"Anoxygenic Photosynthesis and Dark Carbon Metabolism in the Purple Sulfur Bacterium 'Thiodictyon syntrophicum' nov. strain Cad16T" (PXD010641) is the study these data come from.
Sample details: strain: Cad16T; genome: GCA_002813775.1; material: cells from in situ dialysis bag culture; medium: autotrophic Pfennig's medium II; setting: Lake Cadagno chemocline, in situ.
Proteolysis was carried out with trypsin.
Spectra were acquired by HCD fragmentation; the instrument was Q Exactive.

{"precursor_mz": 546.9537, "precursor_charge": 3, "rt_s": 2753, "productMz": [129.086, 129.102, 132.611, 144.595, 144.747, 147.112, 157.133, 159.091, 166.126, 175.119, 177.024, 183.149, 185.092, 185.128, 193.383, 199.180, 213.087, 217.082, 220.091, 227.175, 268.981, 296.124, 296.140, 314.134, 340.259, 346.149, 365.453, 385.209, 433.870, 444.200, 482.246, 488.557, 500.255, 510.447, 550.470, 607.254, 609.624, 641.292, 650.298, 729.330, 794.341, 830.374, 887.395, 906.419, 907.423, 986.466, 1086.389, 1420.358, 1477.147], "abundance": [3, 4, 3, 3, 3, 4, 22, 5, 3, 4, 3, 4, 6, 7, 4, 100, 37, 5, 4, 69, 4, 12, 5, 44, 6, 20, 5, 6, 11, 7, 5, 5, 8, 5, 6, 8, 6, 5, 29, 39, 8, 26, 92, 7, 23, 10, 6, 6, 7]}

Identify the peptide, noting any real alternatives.
1) LLLPDTVGTGGDSHTR, probability 0.99

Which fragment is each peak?
y1 +R 175.119, y4 +SHT 500.255, y7 +GGD 729.330, y8 +T 830.374, y9 +G 887.395, y9 2+ 444.200, y10 +V 986.466, y13 2+ +PDT 650.298, y13 3+ 433.870, b2 +LL 227.175, b3 +L 340.259, y4-H2O 482.246, y13-H2O 2+ 641.292, a2 199.180, internal PD-CO 185.092, internal PD 213.087, internal DT 217.082, internal PDT-H2O 296.124, internal PDT 314.134